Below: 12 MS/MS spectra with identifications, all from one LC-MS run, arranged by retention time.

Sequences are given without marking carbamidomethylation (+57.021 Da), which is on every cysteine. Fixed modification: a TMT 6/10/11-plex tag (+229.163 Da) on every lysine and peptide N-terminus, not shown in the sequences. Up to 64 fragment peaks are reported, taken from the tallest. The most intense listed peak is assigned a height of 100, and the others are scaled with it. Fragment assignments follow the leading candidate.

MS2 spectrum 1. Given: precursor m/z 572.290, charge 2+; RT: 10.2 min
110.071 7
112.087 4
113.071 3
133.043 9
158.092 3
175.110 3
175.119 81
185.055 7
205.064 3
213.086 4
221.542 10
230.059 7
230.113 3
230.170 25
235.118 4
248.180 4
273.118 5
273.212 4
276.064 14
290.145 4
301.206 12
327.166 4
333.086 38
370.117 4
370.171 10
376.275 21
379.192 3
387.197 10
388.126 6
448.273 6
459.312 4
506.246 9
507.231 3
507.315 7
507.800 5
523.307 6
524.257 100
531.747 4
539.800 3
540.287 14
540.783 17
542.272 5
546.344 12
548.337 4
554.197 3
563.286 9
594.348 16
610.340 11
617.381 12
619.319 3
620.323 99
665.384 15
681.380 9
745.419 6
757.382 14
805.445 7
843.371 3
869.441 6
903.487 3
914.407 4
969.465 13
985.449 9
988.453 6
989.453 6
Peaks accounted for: y4+ = 524.257; b4+ = 620.323; y1+ = 175.119; cleaved tag = 230.170; b5+ = 757.382; b7+ = 969.465; b1+ = 301.206; y3+ = 387.197; y3-NH3+ = 370.171; y4-H2O+ = 506.246; precursor-H2O++ = 563.286; imm H = 110.071; b2+ = 448.273; y2-NH3+ = 273.118; a1+ = 273.212; y2+ = 290.145; int PD = 213.086; imm R-NH3 = 112.087; int HP = 235.118; y7+ = 843.371; b5++ = 379.192; y4-NH3+ = 507.231; y1-NH3+ = 158.092
Peptide call: AFGDHPDR (99%)

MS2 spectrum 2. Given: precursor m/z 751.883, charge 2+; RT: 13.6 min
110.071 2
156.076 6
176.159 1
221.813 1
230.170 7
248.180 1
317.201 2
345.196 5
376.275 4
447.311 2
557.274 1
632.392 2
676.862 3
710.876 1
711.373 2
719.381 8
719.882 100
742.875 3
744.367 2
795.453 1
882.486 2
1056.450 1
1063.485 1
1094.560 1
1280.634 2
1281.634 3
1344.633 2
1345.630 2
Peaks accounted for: precursor-CH4SO++ = 719.882; cleaved tag = 230.170; b1+ = 345.196; y1+ = 376.275; precursor-H2O++ = 742.875; a1+ = 317.201; y4+ = 632.392; y6+ = 882.486; y2+ = 447.311; b8-CH4SO+ = 1063.485; b3-CH4SO+ = 557.274; b7+ = 1056.450; y5+ = 795.453; y8-CH4SO+ = 1094.560
Peptide call: DM[Oxidation]ESYGQAK (90%)

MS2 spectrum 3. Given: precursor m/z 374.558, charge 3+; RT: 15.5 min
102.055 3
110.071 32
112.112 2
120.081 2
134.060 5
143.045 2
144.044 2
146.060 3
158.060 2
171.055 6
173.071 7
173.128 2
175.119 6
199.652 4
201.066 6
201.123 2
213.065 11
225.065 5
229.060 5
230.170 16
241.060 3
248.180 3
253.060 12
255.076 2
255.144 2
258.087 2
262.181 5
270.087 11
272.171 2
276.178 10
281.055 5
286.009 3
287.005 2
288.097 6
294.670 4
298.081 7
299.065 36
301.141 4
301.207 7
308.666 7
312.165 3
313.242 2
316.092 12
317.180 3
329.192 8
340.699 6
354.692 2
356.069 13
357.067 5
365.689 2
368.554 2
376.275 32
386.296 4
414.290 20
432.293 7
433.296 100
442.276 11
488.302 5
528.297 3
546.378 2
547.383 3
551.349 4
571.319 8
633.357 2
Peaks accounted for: imm H = 110.071; b2+ = 414.290; cleaved tag = 230.170; y4+ = 442.276; b3++ = 276.178; y5+ = 571.319; y3+ = 329.192; b1+ = 301.207; b4++ = 340.699; y1+ = 175.119; a2+ = 386.296; b3+ = 551.349; imm E = 102.055; y3-NH3+ = 312.165; y2-NH3+ = 255.144; precursor-H2O+++ = 368.554; y6++ = 354.692; y2+ = 272.171
Peptide call: AIHELGPR (99%)

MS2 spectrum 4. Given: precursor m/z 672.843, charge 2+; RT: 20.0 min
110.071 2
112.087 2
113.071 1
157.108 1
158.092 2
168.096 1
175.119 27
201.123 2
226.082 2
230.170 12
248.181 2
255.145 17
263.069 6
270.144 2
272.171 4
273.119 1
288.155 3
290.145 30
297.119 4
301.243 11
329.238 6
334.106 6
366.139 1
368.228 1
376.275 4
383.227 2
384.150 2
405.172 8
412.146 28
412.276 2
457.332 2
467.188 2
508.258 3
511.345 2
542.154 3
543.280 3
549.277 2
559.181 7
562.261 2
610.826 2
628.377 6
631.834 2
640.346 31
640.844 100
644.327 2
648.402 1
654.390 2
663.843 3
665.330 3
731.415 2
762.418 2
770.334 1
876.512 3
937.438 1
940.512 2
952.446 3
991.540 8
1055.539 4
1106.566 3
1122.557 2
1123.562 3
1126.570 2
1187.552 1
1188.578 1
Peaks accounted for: precursor-CH4SO++ = 640.844; y2+ = 290.145; y1+ = 175.119; cleaved tag = 230.170; a1+ = 301.243; y3+ = 405.172; b7-CH4SO+ = 991.540; b1+ = 329.238; b7+ = 1055.539; b6-CH4SO+ = 876.512; b8-CH4SO+ = 1106.566; precursor-H2O++ = 663.843; y8-CH4SO+ = 952.446; imm R-NH3 = 112.087; y1-NH3+ = 158.092; b2-CH4SO+ = 412.276; b3-CH4SO+ = 511.345; b6+ = 940.512; imm H = 110.071; b4-CH4SO+ = 648.402; y2-NH3+ = 273.119; y1-H2O+ = 157.108
Peptide call: VM[Oxidation]VHLDDDR (99%)

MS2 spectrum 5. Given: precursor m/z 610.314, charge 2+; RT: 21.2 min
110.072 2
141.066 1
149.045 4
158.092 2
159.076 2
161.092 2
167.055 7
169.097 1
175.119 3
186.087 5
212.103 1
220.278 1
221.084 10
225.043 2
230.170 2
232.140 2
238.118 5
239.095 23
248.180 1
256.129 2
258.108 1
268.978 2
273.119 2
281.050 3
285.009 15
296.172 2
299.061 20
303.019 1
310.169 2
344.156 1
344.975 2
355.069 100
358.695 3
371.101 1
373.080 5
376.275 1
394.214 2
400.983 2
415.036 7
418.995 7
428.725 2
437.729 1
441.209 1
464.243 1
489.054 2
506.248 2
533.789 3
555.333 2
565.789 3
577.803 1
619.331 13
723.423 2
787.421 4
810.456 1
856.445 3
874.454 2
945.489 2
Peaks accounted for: b3+ = 619.331; b5+ = 787.421; b6-H2O+ = 856.445; b2+ = 506.248; b6+ = 874.454; cleaved tag = 230.170; b7+ = 945.489; b3-CH4SO+ = 555.333; b5-CH4SO+ = 723.423; y2+ = 161.092; b6-CH4SO+ = 810.456; y3-NH3+ = 258.108
Peptide call: M[Oxidation]ELPASANAA (90%)

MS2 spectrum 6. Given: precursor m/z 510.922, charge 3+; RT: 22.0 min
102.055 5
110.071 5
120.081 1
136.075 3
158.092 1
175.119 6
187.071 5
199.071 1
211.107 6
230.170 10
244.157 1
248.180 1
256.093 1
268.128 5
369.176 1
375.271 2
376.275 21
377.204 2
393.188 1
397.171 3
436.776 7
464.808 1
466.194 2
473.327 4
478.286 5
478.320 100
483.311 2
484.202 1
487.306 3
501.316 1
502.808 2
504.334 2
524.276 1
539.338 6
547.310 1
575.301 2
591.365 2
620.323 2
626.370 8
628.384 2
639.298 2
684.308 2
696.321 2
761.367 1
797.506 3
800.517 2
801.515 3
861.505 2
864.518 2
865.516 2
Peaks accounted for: y1+ = 376.275; cleaved tag = 230.170; imm E = 102.055; y2-NH3+ = 487.306; y2+ = 504.334; b1+ = 377.204; b4+ = 696.321; b3-CH4SO+ = 575.301; y3+ = 591.365; b3+ = 639.298; b5-CH4SO+ = 761.367; b2+ = 524.276; imm F = 120.081; y2-NH3++ = 244.157
Peptide call: M[Oxidation]FDGEDSQK (90%)

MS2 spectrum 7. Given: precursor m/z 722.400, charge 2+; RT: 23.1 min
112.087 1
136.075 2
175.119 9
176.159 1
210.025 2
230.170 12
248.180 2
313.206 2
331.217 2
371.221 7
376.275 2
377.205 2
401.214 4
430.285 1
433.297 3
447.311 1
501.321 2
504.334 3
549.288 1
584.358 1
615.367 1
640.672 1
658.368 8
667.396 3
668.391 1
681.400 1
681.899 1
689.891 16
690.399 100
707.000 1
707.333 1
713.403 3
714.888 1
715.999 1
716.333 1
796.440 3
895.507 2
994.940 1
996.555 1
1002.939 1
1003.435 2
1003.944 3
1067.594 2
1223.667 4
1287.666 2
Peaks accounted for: precursor-CH4SO++ = 690.399; cleaved tag = 230.170; b5-CH4SO+ = 713.403; y5+ = 796.440; y2+ = 433.297; y4+ = 667.396; y3+ = 504.334; y1+ = 376.275; imm Y = 136.075; b1+ = 377.205; y6+ = 895.507; y8+ = 1067.594; y7+ = 996.555; b4-CH4SO+ = 584.358; b3+ = 549.288
Peptide call: M[Oxidation]ATVEYAGK (90%)

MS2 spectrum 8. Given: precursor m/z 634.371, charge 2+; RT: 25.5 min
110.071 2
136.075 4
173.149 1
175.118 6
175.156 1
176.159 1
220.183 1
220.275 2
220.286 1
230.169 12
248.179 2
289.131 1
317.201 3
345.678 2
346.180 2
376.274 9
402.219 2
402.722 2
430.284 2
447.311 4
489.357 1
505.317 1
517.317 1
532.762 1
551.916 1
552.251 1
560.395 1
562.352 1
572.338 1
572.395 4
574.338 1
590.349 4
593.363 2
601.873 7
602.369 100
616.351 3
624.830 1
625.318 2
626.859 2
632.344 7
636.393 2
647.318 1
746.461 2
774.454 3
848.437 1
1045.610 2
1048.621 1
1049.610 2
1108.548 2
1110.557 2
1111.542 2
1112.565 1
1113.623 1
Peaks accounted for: precursor-CH4SO++ = 602.369; cleaved tag = 230.169; y1+ = 376.274; b4+ = 632.344; y3-CH4SO+ = 572.395; y5-CH4SO+ = 774.454; b1+ = 317.201; b2+ = 430.284; y3+ = 636.393; y2+ = 489.357; b3+ = 517.317
Peptide call: SLSDM[Oxidation]IK (90%)

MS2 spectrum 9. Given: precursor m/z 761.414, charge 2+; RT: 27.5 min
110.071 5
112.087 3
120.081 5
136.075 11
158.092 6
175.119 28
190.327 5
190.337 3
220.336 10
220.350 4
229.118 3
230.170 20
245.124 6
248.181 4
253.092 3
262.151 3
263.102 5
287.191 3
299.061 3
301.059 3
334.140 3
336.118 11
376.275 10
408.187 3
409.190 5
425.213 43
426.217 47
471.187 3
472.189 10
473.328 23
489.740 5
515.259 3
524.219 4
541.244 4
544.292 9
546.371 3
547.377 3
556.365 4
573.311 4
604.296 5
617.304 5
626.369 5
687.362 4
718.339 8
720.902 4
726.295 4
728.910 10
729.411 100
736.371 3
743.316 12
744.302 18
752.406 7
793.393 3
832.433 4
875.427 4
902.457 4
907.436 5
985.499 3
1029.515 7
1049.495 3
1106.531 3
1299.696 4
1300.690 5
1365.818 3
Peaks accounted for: precursor-CH4SO++ = 729.411; y2+ = 473.328; cleaved tag = 230.170; y1+ = 376.275; b4+ = 544.292; precursor-H2O++ = 752.406; b7+ = 902.457; y3-CH4SO+ = 556.365; b8-CH4SO+ = 985.499; b1+ = 287.191; b8+ = 1049.495
Peptide call: GAADNMLM[Oxidation]PK (85%); else GAADNM[Oxidation]LMPK (5%)

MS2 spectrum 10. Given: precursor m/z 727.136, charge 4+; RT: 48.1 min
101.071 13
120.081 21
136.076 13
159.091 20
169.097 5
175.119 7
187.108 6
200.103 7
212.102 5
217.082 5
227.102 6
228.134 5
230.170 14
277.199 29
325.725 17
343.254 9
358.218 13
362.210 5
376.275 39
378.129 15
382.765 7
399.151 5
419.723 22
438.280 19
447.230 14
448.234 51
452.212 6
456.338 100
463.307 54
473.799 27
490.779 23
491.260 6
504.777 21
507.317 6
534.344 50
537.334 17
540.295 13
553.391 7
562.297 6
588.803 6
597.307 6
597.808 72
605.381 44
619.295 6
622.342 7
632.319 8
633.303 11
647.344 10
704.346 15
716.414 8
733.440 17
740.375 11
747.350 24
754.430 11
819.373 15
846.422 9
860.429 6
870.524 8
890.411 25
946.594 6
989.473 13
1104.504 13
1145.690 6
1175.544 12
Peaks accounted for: b2+ = 456.338; y2+ = 463.307; y3+ = 534.344; y4+ = 605.381; y1+ = 376.275; imm F = 120.081; y5+ = 733.440; int FDD = 378.129; cleaved tag = 230.170; y5-H2O++ = 358.218; imm Q = 101.071; b1+ = 343.254; y5-NH3+ = 716.414; b3+ = 553.391; b9+ = 1145.690; b7+ = 946.594; int PPPQA = 491.260; int PPPQAA = 562.297
Peptide call: LIPPPQAAQSM[Oxidation]M[Oxidation]AVFDDVQAASK (90%)
Further peaks fit a co-eluting peptide: EEMQVSEQEIDFYFR [z=3] - y1+ = 175.119; b3+ = 619.295; y4+ = 632.319; b4+ = 747.350; b5+ = 846.422; y6+ = 860.429; y7+ = 989.473

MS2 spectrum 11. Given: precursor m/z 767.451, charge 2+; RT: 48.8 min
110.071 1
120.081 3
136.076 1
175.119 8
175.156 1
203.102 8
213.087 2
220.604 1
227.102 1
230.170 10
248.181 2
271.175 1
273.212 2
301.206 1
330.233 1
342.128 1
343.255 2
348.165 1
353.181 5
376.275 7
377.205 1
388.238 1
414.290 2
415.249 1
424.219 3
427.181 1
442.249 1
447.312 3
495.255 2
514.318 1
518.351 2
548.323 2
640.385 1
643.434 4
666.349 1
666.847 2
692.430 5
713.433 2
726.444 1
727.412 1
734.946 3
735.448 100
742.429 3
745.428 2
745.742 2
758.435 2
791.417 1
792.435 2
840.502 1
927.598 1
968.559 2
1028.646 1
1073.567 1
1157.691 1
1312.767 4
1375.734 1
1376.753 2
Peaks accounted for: precursor-CH4SO++ = 735.448; cleaved tag = 230.170; y1+ = 175.119; precursor-H2O++ = 758.435; b7-CH4SO+ = 968.559; b2-CH4SO+ = 442.249; y8+ = 927.598; b5+ = 791.417; b1+ = 377.205; y10+ = 1157.691; y6-NH3+ = 726.444; y9+ = 1028.646; y2-NH3+ = 271.175; b6-CH4SO+ = 840.502
Peptide call: M[Oxidation]ETALIQTILR (90%)

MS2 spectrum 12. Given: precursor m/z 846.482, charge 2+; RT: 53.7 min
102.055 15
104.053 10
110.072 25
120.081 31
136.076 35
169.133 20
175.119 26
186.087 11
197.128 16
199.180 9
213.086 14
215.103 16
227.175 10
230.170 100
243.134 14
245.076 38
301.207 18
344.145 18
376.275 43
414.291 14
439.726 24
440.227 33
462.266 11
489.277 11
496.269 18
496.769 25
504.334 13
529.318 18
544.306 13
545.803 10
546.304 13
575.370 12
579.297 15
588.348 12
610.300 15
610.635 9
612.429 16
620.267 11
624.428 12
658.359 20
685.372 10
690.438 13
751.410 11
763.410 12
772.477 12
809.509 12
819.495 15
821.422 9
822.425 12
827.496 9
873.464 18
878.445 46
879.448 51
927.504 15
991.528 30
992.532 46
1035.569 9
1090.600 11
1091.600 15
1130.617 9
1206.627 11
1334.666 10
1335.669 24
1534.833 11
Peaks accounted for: cleaved tag = 230.170; y1+ = 376.275; b6+ = 873.464; b1+ = 301.207; y5+ = 819.495; y2+ = 504.334; b3+ = 544.306; y3+ = 575.370; imm M = 104.053; y7+ = 1035.569
Peptide call: AGWLTDMLAQK (90%)

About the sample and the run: The sample derives from Oceanidesulfovibrio marinus. The protease used was trypsin. Spectra from Q Exactive Plus, fragmentation method HCD.